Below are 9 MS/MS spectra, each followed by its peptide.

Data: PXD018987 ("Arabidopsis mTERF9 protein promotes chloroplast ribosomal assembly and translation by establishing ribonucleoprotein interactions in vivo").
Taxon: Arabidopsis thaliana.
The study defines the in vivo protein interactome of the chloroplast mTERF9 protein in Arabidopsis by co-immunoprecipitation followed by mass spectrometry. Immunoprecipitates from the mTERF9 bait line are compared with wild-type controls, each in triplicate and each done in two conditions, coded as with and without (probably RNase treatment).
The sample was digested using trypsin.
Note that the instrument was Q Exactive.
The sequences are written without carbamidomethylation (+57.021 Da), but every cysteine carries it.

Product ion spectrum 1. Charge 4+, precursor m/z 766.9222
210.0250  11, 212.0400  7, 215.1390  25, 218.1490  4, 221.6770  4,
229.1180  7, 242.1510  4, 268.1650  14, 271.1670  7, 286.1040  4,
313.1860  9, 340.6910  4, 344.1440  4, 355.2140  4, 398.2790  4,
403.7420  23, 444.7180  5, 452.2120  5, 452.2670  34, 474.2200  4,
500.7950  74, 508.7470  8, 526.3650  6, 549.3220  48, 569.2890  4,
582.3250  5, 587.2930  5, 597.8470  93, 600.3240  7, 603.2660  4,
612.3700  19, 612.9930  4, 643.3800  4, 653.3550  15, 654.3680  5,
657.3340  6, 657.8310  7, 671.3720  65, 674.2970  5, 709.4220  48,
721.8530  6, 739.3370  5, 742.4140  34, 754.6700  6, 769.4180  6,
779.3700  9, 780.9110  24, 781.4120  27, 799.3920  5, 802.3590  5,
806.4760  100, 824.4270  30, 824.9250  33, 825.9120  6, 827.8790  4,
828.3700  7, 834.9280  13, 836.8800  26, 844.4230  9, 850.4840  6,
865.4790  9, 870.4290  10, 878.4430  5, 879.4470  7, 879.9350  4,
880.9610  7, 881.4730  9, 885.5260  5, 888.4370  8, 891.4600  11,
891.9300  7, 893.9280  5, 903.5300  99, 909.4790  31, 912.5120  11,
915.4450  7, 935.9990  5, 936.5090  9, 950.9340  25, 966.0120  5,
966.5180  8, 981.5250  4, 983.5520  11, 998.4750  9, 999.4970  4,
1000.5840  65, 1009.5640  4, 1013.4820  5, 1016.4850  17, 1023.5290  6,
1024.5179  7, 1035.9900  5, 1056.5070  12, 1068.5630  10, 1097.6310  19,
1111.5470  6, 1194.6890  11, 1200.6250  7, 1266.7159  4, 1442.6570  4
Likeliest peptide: ITASDVETAAGIAPSKSSIAPPPPPPPPVTAK
Match probability: 0.90
Next best: -
Theoretical neutral mass: 3063.6492 Da
Fragment assignments: b2+ 215.1390 | y2+ 218.1490 | VE internal 229.1180 | AGI internal 242.1510 | b3-H2O+ 268.1650 | PSK internal 313.1860 | DVE internal 344.1440 | y7++ 355.2140 | y8++ 403.7420 | y9++ 452.2670 | y10++ 500.7950 | y11++ 549.3220 | b6-H2O+ 569.2890 | y12++ 597.8470 | y6+ 612.3700 | y7+ 709.4220 | b8-H2O+ 799.3920 | y8+ 806.4760 | b18-H2O++ 834.9280 | b9-H2O+ 870.4290 | y9-H2O+ 885.5260 | b9+ 888.4370 | b19-H2O++ 891.4600 | y9+ 903.5300 | b20++ 935.9990 | b20++ isotope 936.5090 | y10-NH3+ 983.5520 | b11-H2O+ 998.4750 | y10+ 1000.5840 | b11+ 1016.4850 | b22-NH3++ 1024.5179 | y11+ 1097.6310 | b12-H2O+ 1111.5470 | y12+ 1194.6890 | b13+ 1200.6250

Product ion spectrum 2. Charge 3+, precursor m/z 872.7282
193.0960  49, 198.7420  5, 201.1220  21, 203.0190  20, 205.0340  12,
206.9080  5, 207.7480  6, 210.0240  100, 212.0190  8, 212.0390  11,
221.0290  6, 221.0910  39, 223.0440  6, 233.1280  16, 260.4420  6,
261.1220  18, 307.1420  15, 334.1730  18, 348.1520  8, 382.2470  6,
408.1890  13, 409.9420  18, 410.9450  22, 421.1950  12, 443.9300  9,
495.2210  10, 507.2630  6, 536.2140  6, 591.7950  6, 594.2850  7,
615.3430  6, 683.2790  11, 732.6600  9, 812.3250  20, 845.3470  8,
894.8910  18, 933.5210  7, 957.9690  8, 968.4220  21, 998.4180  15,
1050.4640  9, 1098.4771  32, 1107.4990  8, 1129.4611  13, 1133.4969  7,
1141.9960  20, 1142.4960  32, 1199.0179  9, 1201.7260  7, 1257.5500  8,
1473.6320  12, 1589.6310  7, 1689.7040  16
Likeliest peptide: GYISPYFVTDSEKMSVEFDNCK
Match probability: 0.99
Next best: -
Theoretical neutral mass: 2615.1560 Da
Fragment assignments: a2+ 193.0960 | IS internal 201.1220 | b2+ 221.0910 | PY-CO internal 233.1280 | PY internal 261.1220 | y2+ 307.1420 | b3+ 334.1730 | SPY internal 348.1520 | PYF internal 408.1890 | SPYF internal 495.2210 | y4+ 536.2140 | y5+ 683.2790 | y6+ 812.3250 | y14++ 845.3470 | y15++ 894.8910 | y16++ 968.4220 | y8+ 998.4180 | b19++ 1098.4771 | y9+ 1129.4611 | y19-NH3++ 1133.4969 | y19++ 1141.9960 | y19++ isotope 1142.4960 | y10+ 1257.5500 | y12+ 1473.6320 | y14+ 1689.7040

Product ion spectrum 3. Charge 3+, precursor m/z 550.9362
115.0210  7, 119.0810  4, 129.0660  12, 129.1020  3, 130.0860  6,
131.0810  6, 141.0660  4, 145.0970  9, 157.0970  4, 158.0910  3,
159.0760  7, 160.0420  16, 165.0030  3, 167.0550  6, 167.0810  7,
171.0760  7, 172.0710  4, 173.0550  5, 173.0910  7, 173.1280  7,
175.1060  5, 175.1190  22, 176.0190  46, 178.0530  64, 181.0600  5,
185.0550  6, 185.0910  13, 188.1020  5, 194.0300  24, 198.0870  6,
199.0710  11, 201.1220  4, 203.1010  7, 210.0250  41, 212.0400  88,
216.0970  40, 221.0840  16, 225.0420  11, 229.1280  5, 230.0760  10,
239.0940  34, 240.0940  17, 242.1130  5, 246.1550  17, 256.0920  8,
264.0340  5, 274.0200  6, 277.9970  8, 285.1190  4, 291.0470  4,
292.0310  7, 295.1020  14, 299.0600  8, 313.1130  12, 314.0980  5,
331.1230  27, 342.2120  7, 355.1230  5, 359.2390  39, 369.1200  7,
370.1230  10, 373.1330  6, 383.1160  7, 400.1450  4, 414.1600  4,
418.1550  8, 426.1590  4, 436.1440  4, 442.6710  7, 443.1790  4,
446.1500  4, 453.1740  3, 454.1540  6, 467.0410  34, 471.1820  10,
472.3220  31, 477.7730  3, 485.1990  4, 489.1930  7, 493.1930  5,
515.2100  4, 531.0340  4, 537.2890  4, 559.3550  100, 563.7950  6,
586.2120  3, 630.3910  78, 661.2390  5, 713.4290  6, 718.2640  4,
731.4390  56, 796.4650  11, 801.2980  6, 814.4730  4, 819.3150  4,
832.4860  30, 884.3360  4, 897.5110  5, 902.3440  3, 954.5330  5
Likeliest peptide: TNDSAGDGTTTASILAR
Match probability: 0.99
Next best: -
Theoretical neutral mass: 1649.7857 Da
Fragment assignments: AG internal 129.0660 | SA-CO internal 131.0810 | SA-H2O internal 141.0660 | TA-CO internal 145.0970 | y1-NH3+ 158.0910 | SA internal 159.0760 | GD internal 173.0550 | TA internal 173.0910 | SI-CO internal 173.1280 | TT-CO internal 175.1060 | y1+ 175.1190 | TT-H2O internal 185.0910 | a2+ 188.1020 | b2-H2O+ 198.0870 | b2-NH3+ 199.0710 | SI internal 201.1220 | TT internal 203.1010 | b2+ 216.0970 | y2-NH3+ 229.1280 | ND internal 230.0760 | y2+ 246.1550 | b3-H2O+ 313.1130 | b3-NH3+ 314.0980 | b3+ 331.1230 | y3-NH3+ 342.2120 | y3+ 359.2390 | b4-H2O+ 400.1450 | b4+ 418.1550 | b5-H2O+ 471.1820 | y4+ 472.3220 | b5+ 489.1930 | y5+ 559.3550 | y6+ 630.3910 | b7+ 661.2390 | y7-H2O+ 713.4290 | b8+ 718.2640 | y7+ 731.4390 | b9-H2O+ 801.2980 | y8-H2O+ 814.4730 | b9+ 819.3150 | y8+ 832.4860 | b10-H2O+ 902.3440

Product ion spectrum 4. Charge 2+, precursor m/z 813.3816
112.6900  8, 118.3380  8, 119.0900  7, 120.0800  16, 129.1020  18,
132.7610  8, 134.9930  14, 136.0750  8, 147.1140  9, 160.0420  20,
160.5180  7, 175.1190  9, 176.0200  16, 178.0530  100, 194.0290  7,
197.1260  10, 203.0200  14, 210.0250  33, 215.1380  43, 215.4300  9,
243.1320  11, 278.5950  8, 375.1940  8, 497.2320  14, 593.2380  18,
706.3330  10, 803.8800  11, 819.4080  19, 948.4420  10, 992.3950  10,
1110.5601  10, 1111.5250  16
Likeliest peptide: EISNAYEILSDDEK
Match probability: 0.99
Next best: -
Theoretical neutral mass: 1624.7468 Da
Fragment assignments: y1-H2O+ 129.1020 | immonium Y 136.0750 | y1+ 147.1140 | a2+ 215.1380 | b2+ 243.1320 | b5-H2O+ 497.2320 | y5+ 593.2380 | y6+ 706.3330 | y7+ 819.4080 | y8+ 948.4420 | y9+ 1111.5250

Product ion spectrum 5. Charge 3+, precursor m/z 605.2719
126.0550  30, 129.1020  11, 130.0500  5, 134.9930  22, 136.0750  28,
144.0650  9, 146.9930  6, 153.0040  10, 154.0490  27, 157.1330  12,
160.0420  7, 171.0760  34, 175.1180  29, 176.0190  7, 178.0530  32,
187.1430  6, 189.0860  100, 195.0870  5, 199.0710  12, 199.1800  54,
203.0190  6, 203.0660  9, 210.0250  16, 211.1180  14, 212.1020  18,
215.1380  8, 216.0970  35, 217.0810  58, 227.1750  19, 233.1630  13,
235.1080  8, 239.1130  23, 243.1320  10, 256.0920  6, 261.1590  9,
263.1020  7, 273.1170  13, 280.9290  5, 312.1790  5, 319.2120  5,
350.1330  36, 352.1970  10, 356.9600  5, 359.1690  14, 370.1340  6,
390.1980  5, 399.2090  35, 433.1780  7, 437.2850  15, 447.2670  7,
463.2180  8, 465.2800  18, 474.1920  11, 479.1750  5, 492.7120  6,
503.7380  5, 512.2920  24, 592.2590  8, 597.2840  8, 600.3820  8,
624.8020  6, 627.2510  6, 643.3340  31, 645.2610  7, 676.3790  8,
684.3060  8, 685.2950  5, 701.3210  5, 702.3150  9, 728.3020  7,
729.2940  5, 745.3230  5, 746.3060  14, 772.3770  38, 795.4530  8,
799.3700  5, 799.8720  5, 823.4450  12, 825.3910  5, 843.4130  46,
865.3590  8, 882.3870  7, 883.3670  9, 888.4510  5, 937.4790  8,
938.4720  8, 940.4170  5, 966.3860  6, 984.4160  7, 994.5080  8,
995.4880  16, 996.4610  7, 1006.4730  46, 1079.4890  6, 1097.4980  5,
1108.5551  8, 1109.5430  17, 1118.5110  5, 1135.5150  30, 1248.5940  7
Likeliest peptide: SESDFLEYAEMISHR
Match probability: 0.99
Next best: -
Theoretical neutral mass: 1812.7989 Da
Fragment assignments: immonium Y 136.0750 | y1+ 175.1180 | a2+ 189.0860 | b2-H2O+ 199.0710 | b2+ 217.0810 | y2+ 312.1790 | SDF internal 350.1330 | FLE internal 390.1980 | y3+ 399.2090 | SDFL internal 463.2180 | ESDF internal 479.1750 | y8++ 503.7380 | y4+ 512.2920 | y10++ 624.8020 | y5+ 643.3340 | y6+ 772.3770 | y13++ 799.3700 | y13++ isotope 799.8720 | y7-H2O+ 825.3910 | y7+ 843.4130 | y8+ 1006.4730 | y9+ 1135.5150 | y10+ 1248.5940

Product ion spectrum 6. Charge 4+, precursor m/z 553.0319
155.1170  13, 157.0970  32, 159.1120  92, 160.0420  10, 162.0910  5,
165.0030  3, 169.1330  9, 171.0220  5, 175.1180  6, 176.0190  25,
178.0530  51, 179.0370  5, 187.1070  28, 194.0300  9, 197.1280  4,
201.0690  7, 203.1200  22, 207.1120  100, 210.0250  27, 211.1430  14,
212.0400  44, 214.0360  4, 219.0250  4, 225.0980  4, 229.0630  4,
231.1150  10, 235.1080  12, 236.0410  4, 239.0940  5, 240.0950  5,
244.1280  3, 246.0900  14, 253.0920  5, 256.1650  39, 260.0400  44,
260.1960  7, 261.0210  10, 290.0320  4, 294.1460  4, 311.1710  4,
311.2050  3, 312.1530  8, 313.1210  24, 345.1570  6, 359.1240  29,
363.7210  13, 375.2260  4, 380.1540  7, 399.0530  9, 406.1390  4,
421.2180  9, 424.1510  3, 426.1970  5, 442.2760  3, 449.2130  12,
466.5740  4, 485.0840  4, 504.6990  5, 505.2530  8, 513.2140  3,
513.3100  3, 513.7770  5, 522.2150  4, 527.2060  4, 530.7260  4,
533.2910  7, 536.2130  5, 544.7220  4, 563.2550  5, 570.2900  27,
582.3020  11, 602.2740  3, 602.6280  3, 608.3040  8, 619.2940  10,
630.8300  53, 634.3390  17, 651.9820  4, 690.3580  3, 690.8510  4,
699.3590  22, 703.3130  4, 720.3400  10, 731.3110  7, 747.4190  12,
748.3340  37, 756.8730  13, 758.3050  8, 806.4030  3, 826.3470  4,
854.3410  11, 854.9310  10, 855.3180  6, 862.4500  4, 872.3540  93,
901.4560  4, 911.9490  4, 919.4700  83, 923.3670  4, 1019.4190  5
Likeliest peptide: GVVMNPVDHPHGGGEGRAPIGR
Match probability: 0.99
Next best: -
Theoretical neutral mass: 2208.0971 Da
Fragment assignments: b2+ 157.0970 | y1+ 175.1180 | b3+ 256.1650 | y7++ 363.7210 | y4+ 442.2760 | y14+++ 466.5740 | y5+ 513.3100 | y11++ 513.7770 | y17+++ 570.2900 | y12++ 582.3020 | y18+++ 608.3040 | y13++ 630.8300 | y19+++ 651.9820 | y14-H2O++ 690.3580 | y14-NH3++ 690.8510 | y14++ 699.3590 | y15++ 756.8730 | y16++ 806.4030 | y17++ 854.9310 | y18++ 911.9490

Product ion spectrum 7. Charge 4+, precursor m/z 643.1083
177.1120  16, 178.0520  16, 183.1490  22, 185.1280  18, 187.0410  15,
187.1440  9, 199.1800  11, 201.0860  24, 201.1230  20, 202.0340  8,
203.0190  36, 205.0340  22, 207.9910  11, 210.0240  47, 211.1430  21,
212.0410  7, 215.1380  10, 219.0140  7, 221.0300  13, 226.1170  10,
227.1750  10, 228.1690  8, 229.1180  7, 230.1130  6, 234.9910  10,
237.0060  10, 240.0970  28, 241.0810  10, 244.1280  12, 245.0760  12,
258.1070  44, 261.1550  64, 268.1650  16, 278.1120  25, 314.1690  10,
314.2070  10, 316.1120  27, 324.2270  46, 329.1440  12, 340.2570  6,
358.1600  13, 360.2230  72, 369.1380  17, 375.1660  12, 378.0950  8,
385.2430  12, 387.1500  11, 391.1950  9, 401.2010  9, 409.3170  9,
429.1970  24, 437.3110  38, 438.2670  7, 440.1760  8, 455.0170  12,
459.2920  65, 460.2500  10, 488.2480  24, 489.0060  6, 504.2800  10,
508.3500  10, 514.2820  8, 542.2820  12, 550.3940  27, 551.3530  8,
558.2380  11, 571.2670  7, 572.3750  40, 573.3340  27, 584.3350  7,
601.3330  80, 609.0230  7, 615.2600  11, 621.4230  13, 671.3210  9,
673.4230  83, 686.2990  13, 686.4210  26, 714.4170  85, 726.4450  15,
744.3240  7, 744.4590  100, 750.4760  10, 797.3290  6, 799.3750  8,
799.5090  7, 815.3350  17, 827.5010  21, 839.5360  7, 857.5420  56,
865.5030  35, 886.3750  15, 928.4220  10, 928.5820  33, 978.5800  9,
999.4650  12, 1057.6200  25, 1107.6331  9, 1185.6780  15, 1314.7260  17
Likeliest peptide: GGYPILIIAEDIEQEALATLVVNK
Match probability: 0.99
Next best: -
Theoretical neutral mass: 2568.4051 Da
Fragment assignments: PI-CO internal 183.1490 | IA internal 185.1280 | TL-CO internal 187.1440 | IL-CO internal 199.1800 | AE internal 201.0860 | DI-CO internal 201.1230 | PI internal 211.1430 | TL internal 215.1380 | IL internal 227.1750 | DI internal 229.1180 | EQ-CO internal 230.1130 | EQ-H2O internal 240.0970 | y2-NH3+ 244.1280 | ED internal 245.0760 | EQ internal 258.1070 | y2+ 261.1550 | b3+ 278.1120 | IAE internal 314.1690 | TLV internal 314.2070 | AED internal 316.1120 | PIL internal 324.2270 | QEA internal 329.1440 | ILI internal 340.2570 | EDI internal 358.1600 | y3+ 360.2230 | EQE-H2O internal 369.1380 | b4+ 375.1660 | ATLV internal 385.2430 | EQE internal 387.1500 | IAED internal 429.1970 | PILI internal 437.3110 | y4+ 459.2920 | b5+ 488.2480 | PILII internal 550.3940 | y5+ 572.3750 | a6+ 573.3340 | y11-H2O++ 584.3350 | b6+ 601.3330 | y6+ 673.4230 | a7+ 686.4210 | b7+ 714.4170 | y7-H2O+ 726.4450 | y7+ 744.4590 | a8+ 799.5090 | b8+ 827.5010 | y8-H2O+ 839.5360 | y8+ 857.5420 | y9+ 928.5820 | y10+ 1057.6200 | y11+ 1185.6780 | y12+ 1314.7260

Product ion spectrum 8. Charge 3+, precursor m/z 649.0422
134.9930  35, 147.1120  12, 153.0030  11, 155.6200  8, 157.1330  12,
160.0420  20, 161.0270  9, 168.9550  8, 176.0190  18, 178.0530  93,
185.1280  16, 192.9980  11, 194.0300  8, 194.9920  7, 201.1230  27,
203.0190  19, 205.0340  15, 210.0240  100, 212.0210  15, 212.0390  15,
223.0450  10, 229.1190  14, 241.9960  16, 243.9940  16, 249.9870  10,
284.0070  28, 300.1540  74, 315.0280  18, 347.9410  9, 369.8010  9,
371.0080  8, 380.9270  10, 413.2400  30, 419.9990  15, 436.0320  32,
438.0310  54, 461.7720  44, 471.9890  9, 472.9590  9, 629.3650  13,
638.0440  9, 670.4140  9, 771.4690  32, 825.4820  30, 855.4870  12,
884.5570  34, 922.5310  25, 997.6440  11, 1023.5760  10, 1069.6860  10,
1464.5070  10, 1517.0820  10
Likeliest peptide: LALEAGKATPAPPVGPALGSK
Match probability: 0.90
Next best: -
Theoretical neutral mass: 1944.1044 Da
Fragment assignments: y1+ 147.1120 | a2+ 157.1330 | b2+ 185.1280 | y9++ 413.2400 | y10++ 461.7720 | y7+ 629.3650 | y9+ 825.4820 | b9+ 855.4870 | y10+ 922.5310 | b11+ 1023.5760

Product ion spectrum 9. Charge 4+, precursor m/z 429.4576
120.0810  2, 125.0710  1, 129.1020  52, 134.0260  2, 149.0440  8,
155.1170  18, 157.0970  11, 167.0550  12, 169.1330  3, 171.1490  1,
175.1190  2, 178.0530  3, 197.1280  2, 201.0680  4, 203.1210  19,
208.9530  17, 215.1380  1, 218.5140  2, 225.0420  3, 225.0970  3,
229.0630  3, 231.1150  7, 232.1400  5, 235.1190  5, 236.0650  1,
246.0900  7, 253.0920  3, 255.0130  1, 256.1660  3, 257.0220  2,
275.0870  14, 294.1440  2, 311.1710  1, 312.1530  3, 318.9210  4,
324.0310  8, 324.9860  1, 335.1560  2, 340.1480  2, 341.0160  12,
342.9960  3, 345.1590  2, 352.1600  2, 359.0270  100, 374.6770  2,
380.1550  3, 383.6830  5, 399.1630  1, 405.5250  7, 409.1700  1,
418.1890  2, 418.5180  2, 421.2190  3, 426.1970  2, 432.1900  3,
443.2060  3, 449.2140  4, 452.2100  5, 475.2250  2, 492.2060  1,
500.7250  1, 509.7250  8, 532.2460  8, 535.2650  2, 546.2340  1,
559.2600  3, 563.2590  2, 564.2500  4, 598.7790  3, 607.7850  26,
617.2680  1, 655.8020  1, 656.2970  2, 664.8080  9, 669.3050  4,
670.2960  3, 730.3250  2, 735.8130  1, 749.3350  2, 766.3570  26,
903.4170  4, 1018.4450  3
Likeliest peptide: GVVMNPVDHPHGGGEGR
Match probability: 0.99
Next best: -
Theoretical neutral mass: 1713.8005 Da
Fragment assignments: a2+ 129.1020 | b2+ 157.0970 | y1+ 175.1190 | y2+ 232.1400 | b3+ 256.1660 | NPV internal 311.1710 | PVD internal 312.1530 | y7++ 335.1560 | VMN internal 345.1590 | VDH internal 352.1600 | y8-H2O++ 374.6770 | y8++ 383.6830 | y12+++ 405.5250 | NPVD internal 426.1970 | y9-H2O++ 443.2060 | PVDH internal 449.2140 | y9++ 452.2100 | y5+ 475.2250 | y10-H2O++ 500.7250 | y10++ 509.7250 | y6+ 532.2460 | y11++ 559.2600 | y12-H2O++ 598.7790 | y12++ 607.7850 | y13-H2O++ 655.8020 | y13-NH3++ 656.2970 | y13++ 664.8080 | y7+ 669.3050 | y14++ 730.3250 | y8-NH3+ 749.3350 | y8+ 766.3570 | y9+ 903.4170 | y10+ 1018.4450